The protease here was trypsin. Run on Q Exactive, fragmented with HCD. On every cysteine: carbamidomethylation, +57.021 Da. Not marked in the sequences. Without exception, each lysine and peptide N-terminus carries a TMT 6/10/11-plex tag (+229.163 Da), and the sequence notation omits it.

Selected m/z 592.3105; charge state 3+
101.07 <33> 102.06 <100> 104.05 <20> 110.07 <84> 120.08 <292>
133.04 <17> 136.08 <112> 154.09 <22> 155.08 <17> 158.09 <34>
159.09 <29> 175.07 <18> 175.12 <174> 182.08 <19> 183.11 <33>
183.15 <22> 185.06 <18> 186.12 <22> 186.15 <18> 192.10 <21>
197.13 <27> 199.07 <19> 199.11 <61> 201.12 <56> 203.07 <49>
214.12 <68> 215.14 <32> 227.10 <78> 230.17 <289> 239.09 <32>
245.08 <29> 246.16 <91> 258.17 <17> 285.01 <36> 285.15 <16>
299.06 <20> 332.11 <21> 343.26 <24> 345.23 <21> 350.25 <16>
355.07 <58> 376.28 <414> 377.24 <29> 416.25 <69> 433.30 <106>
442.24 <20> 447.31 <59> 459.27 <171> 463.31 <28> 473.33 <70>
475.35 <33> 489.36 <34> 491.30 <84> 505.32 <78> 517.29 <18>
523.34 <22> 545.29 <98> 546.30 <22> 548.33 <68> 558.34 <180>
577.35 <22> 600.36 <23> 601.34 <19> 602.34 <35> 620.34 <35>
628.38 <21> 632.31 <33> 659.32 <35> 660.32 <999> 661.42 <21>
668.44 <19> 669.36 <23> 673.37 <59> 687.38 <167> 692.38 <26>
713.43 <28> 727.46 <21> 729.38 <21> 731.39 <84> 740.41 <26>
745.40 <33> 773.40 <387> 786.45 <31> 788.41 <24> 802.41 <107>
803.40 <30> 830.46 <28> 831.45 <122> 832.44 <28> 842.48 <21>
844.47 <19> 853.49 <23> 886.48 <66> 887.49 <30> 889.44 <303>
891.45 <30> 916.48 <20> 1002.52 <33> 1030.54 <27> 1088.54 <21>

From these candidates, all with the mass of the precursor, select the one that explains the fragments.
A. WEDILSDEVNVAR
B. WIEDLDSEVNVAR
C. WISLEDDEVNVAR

It's A: WEDILSDEVNVAR.

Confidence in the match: 99%
Annotation: {"175.12": "y1", "246.16": "y2", "345.23": "y3", "459.27": "y4", "558.34": "y5", "687.38": "y6", "802.41": "y7", "889.44": "y8", "1002.52": "y9", "416.25": "b1", "545.29": "b2", "660.32": "b3", "773.40": "b4", "886.48": "b5", "1088.54": "b7", "158.09": "y1-NH3", "442.24": "y4-NH3", "669.36": "y6-H2O", "517.29": "a2", "745.40": "a4", "175.07": "int SD-CO", "183.11": "int LS-H2O", "185.06": "int SD-H2O", "186.12": "int VN-CO", "201.12": "int LS", "203.07": "int SD", "214.12": "int VN", "245.08": "int ED", "332.11": "int SDE", "102.06": "E immonium", "159.09": "W immonium", "230.17": "cleaved tag"}